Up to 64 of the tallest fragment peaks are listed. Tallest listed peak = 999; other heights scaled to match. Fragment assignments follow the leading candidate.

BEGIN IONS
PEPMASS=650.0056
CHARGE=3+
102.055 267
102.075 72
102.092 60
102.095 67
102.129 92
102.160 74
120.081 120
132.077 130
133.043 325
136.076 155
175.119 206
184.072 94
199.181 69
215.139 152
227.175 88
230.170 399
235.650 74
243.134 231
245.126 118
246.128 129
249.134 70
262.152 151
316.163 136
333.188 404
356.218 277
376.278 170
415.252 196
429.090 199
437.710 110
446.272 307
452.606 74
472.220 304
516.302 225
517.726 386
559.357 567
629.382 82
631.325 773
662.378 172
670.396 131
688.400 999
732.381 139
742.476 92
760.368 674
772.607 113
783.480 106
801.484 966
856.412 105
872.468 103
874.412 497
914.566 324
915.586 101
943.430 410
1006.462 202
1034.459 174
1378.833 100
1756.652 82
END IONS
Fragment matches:
| m/z | ion |
|---|---|
| 175.12 | y1 +R |
| 262.15 | y2 +S |
| 333.19 | y3 +A |
| 446.27 | y4 +L |
| 559.36 | y5 +I |
| 688.40 | y6 +E |
| 801.48 | y7 +I |
| 914.57 | y8 +L |
| 415.25 | b3 +(tmt)-GAG |
| 516.30 | b4 +T |
| 631.33 | b5 +D |
| 760.37 | b6 +E |
| 874.41 | b7 +N |
| 245.13 | y2-NH3 |
| 316.16 | y3-NH3 |
| 783.48 | y7-H2O |
| 199.18 | internal LI-CO |
| 215.14 | internal IE-CO |
| 227.18 | internal LI |
| 243.13 | internal IE |
| 356.22 | internal LIE |
| 102.06 | immonium E |
| 133.04 | immonium C(cam) |
| 230.17 | whole tag |
Candidate sequences:
#1 (tmt)-GAGTDENC(cam)LIEILASR, probability 0.99
Chemical formula: C78[13C]4H139N22[15N]O29S
Theoretical neutral mass: 1946.9934 Da
Error: +0.8 ppm
Share of listed intensity explained: 66%
Bond coverage: 13 of 15
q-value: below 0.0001

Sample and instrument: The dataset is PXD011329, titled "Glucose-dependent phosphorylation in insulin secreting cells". The sample originates from Rattus norvegicus. Sample conditions: strain: INS-1E; material: cell lysate; medium: Krebs-Ringer bicarbonate HEPES buffer; multiplexed conditions: high glucose 16.7 mM and low glucose 2.5 mM at 5, 30 and 60 min. Protease for the digest: trypsin. Instrument used: LTQ Orbitrap Elite.